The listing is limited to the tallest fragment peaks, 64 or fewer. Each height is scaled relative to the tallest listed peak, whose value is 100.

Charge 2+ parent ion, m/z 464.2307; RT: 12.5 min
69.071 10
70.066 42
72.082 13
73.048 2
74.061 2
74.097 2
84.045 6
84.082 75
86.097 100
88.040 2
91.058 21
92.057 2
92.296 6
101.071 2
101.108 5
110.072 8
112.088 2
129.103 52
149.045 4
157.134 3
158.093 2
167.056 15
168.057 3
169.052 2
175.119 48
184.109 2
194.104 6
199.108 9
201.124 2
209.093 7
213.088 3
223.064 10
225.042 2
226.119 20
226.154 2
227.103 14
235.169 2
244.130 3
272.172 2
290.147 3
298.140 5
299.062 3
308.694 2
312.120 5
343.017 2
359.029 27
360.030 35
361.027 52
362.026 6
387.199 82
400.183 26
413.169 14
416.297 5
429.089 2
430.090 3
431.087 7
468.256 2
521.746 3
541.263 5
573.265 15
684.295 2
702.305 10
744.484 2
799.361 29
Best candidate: KPEADPDR 99%
Modifications: none
Formula: C38H62N12O15
Calculated mass: 926.4458 Da
Mass error: +1.2 ppm
Intensity explained: 44%
Measured neutral mass: 926.447 Da
Termini: one end was not made by the enzyme
Residues the ladder does not order: A4-D5
Fragment ions:
immonium P	70.066
immonium E-H2O	84.045
immonium K-NH3	84.082
immonium D	88.040
a1	101.108
immonium R-NH3	112.088
y1-NH3	158.093
y1	175.119
b2	226.154
y2	290.147
internal PEA	298.140
y3	387.199
y7(2+)	400.183
internal PEAD	413.169
b5	541.263
y5	573.265
y6-H2O	684.295
y6	702.305
y7	799.361

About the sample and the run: Three runs acquired in data-dependent mode are present. Digestion of the proteins employed trypsin. Fragmented using HCD.